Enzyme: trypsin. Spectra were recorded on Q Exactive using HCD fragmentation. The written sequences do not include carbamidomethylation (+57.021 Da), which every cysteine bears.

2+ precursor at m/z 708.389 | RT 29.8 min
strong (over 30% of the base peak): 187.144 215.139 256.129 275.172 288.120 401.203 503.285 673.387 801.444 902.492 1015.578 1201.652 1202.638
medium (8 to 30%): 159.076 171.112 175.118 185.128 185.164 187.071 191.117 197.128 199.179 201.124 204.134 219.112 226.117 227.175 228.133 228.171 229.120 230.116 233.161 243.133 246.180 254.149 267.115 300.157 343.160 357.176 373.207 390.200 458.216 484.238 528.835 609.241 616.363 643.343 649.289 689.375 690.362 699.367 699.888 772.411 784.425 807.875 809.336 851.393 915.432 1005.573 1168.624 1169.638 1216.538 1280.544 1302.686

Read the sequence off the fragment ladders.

The uncharged mass of the precursor at m/z 708.389 (2+) is 1414.763 Da.

From the C-terminus, the y series, with water plus one proton (19.018) as its origin:
y2 204.134: +185.116 = maybe G + K; order not shown
y3 275.172: +71.038 = A
y4 390.200: +115.028 = D
y5 503.285: +113.085 = L/I
y6 616.363: +113.078 = L/I
y7 673.387: +57.024 = G
y8 801.444: +128.057 = Q
y9 902.492: +101.048 = T
y10 1015.578: +113.086 = L/I
y? 1201.652: +186.074 = maybe W, or A + D, or E + G; order not shown
y? 1302.686: +101.034 = T
Interval from the last y ion to the full peptide (MH+): 113.08 = L/I

With a proton (1.007) as the starting point, the b ladder from the N-terminus reads:
b2 215.139: +214.132 = maybe L/I + T; order not shown
b? 401.203: +186.064 = maybe W, or A + D, or E + G; order not shown

Reading, N- to C-terminus: LT<gap 186.064>LTQGLLDA<gap 185.116> (unresolved stretches are given as masses). L = Leu or Ile.

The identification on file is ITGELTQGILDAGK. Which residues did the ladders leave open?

Gap 186.064 -> GE (186.064)
Gap 185.116 -> GK (185.116)
Peptide mass: 1414.767 Da (calculated).

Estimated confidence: 0.99
Peaks accounted for: 159.076 is internal-TG, 171.112 is internal-GI, 187.071 is internal-GE, 187.144 is a2, 197.128 is b2-H2O, 199.179 is internal-IL-CO, 201.124 is internal-LD-CO, 204.134 is y2, 215.139 is b2, 227.175 is internal-IL, 229.120 is internal-LD, 230.116 is internal-TQ, 243.133 is internal-EL, 254.149 is b3-H2O, 275.172 is y3, 288.120 is internal-TGE, 300.157 is internal-GEL, 357.176 is internal-LDAG, 373.207 is a4, 390.200 is y4, 401.203 is b4, 503.285 is y5, 616.363 is y6, 673.387 is y7, 784.425 is y8-NH3, 801.444 is y8, 902.492 is y9, 1015.578 is y10, 1201.652 is y12, 1302.686 is y13